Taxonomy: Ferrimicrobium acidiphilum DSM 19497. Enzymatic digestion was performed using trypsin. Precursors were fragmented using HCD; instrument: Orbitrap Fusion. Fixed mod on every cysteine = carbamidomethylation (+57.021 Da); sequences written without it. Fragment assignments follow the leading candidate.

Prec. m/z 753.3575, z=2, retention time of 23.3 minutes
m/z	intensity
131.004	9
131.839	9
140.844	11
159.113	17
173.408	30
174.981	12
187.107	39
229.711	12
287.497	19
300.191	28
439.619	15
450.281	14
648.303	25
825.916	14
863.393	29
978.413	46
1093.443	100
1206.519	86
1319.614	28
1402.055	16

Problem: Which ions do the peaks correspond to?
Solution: 159.113: a_2, 187.107: b_2, 300.191: b_3, 648.303: y_5, 863.393: y_7, 978.413: y_8, 1093.443: y_9, 1206.519: y_10, 1319.614: y_11

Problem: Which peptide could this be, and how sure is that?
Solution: SVILDDSQETRDQ
Conf.: 99%

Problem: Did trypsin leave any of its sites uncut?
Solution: No cut occurred after R11, so the count is 1.

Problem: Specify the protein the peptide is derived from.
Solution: Phosphoenolpyruvate carboxykinase [GTP] (pckG, A0A0D8FW99), residues 24 to 36.